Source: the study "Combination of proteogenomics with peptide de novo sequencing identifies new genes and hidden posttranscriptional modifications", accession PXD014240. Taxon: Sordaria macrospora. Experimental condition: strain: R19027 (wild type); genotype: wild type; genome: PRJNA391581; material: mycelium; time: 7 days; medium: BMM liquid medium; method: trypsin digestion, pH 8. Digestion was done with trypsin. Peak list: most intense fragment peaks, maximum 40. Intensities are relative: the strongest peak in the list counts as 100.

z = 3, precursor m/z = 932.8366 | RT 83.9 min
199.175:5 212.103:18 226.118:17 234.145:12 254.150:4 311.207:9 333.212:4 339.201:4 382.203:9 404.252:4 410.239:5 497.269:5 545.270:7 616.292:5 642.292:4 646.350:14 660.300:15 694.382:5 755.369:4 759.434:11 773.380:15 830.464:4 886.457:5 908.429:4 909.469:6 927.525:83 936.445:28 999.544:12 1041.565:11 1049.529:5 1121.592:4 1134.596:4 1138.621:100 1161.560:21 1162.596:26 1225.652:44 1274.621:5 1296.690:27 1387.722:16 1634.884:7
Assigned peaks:
* 212.103 = internal PN
* 226.118 = internal PAG
* 234.145 = y2
* 254.150 = internal PGV
* 333.212 = y3
* 339.201 = internal PAGI
* 404.252 = y4
* 410.239 = internal PAGIA
* 497.269 = internal PAGIAS
* 545.270 = internal PGVQY
* 646.350 = y6
* 660.300 = internal PGVQYD
* 759.434 = y7
* 830.464 = y8
* 886.457 = b8
* 927.525 = y9
* 999.544 = b9
* 1041.565 = y10
* 1121.592 = y11-NH3
* 1138.621 = y11
* 1225.652 = y12
* 1296.690 = y13
* 1387.722 = b13
* 1634.884 = y17
ID: LLPGVQYDIYPAGIASPNPALNQAVSK
ID confidence: 99%
Error: +0.8 ppm
Matched intensity: 74%
Bonds covered: 15 of 26
Protein: MIF4G domain-containing protein (SMACR_02142, A0A8S8ZRA9)
Position in protein: 780-806
Neutral mass: 2795.488 Da